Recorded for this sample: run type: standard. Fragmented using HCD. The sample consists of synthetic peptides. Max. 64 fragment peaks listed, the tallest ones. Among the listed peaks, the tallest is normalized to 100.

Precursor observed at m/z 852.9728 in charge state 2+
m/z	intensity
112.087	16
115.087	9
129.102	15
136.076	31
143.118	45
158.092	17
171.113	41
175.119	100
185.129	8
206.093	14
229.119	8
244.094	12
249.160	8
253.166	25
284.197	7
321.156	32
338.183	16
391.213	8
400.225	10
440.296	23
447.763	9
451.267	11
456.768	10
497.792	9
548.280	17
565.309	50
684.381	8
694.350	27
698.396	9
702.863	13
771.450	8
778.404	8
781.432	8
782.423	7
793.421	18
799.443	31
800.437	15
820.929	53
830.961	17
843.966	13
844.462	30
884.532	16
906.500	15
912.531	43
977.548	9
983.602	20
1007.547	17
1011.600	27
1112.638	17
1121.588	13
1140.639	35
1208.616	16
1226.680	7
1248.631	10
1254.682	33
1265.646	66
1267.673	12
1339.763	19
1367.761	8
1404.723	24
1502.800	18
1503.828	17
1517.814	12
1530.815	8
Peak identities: 175.119 (y(1) +R), 338.183 (y(2) +Y), 451.267 (y(3) +L), 565.309 (y(4) +N), 694.350 (y(5) +E), 793.421 (y(6) +V), 906.500 (y(7) +L), 1007.547 (y(8) +T), 1121.588 (y(9) +N), 1208.616 (y(10) +S), 1265.646 (y(11) +G), 171.113 (b(2) +AV), 284.197 (b(3) +I), 440.296 (b(4) +R), 698.396 (b(7) +GSN), 799.443 (b(8) +T), 400.225 (b(8)++), 912.531 (b(9) +L), 456.768 (b(9)++), 1011.600 (b(10) +V), 1140.639 (b(11) +E), 1254.682 (b(12) +N), 1367.761 (b(13) +L), 684.381 (b(13)++), 1530.815 (b(14) +Y), 158.092 (y(1)-NH3), 321.156 (y(2)-NH3), 548.280 (y(4)-NH3), 1248.631 (y(11)-NH3), 1404.723 (y(12)-NH3), 702.863 (y(12)-NH3++), 1517.814 (y(13)-NH3), 781.432 (b(8)-H2O), 782.423 (b(8)-NH3), 391.213 (b(8)-H2O++), 447.763 (b(9)-H2O++), 497.792 (b(10)-NH3++), 143.118 (a(2)), 771.450 (a(8)), 884.532 (a(9)), 983.602 (a(10)), 1112.638 (a(11)), 1226.680 (a(12)), 1339.763 (a(13)), 843.966 (precursor-H2O++), 844.462 (precursor-NH3++), 229.119 (VE internal), 244.094 (EN internal), 112.087 (imm(R-NH3)), 136.076 (imm(Y))
Candidate peptides: {"AVIRGSNTLVENLYR": 0.99}
Modifications: none
Calculated mass: 1703.9319 Da
Explained intensity: 82%
Cleavages seen: 13 of 14
Observed mass: 1703.931 Da
Residues whose order the peaks leave open: A1-V2